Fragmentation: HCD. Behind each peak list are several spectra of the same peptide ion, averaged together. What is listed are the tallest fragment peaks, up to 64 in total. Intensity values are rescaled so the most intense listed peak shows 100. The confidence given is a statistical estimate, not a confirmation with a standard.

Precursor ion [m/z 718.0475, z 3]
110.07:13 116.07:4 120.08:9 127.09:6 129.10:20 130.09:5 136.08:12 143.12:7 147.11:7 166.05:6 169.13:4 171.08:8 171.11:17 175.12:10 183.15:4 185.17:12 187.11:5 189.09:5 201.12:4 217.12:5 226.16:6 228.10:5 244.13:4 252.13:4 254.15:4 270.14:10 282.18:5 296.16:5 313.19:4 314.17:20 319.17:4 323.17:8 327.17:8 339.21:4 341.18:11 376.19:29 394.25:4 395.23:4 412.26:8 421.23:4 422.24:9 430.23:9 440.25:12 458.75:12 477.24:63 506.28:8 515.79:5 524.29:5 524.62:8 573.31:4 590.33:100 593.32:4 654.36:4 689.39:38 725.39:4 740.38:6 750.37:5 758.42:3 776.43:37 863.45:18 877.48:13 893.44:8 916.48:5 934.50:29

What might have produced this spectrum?
M[+15.9949]SDSQTLVVKLGTSVLTGGSR
How sure: near certain

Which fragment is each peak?
175.12 [y1], 319.17 [y3], 376.19 [y4], 477.24 [y5], 590.33 [y6], 689.39 [y7], 776.43 [y8], 877.48 [y9], 934.50 [y10], 524.29 [y11 2+], 758.42 [y8-H2O], 916.48 [y10-H2O], 458.75 [y10-H2O 2+], 171.08 [b2-CH4SO], 143.12 [LG-CO internal], 171.11 [LG internal], 187.11 [SV internal], 189.09 [TS internal], 430.23 [SQTL internal]

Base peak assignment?
Assignment for m/z 590.33: y6, i.e. the last 6 residues (LTGGSR), charge 1+.